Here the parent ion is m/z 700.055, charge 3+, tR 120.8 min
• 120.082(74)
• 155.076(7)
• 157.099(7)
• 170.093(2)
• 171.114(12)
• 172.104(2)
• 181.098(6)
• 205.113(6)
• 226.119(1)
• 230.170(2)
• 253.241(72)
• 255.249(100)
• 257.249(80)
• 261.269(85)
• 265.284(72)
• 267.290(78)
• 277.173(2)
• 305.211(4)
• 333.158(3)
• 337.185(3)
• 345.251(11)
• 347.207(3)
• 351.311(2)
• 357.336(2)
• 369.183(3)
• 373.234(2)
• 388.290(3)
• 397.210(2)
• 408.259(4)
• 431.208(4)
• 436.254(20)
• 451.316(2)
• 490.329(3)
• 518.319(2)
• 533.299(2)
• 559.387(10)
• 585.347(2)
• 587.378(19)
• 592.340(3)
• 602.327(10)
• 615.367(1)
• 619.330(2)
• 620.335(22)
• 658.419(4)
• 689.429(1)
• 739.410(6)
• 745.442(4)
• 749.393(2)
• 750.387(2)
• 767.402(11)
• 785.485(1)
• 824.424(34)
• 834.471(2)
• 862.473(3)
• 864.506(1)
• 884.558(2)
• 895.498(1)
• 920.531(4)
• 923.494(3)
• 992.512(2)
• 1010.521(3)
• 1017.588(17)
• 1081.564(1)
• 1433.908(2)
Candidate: (tmtpro)-MPSFGVSAPGK(tmtpro)PTVD
Confidence: 0.99
PTMs: a TMTpro tag on the N-terminus and a TMTpro tag on K11 | Bond coverage: 10 of 14 | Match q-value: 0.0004 | Species: Cricetulus griseus | Measured neutral mass: 2097.143 Da | Termini: one end was not made by the enzyme | Residues the ladder does not order: G10-K11, P12-D15
Fragment matches:
120.082 imm F
226.119 int. APG
305.211 tag ion
408.259 a1
431.208 y4
436.254 b1
533.299 b2
587.378 int. PGK(tmtpro)
592.340 a3
602.327 b3-H2O
620.335 b3
658.419 int. APGK(tmtpro)
739.410 a4
749.393 b4-H2O
767.402 b4
824.424 b5
834.471 b11++
895.498 a6
920.531 y6
923.494 b6
992.512 b7-H2O
1010.521 b7
1017.588 y7
1081.564 b8

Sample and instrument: The sample derives from Cricetulus griseus. Recorded for this sample: run type: fraction series; strain: CHO-K1 GS; material: cells; extract: tryptic peptides, high pH reversed-phase fraction; fraction: fraction 4. Protease for the digest: trypsin. Instrument used: timsTOF Pro.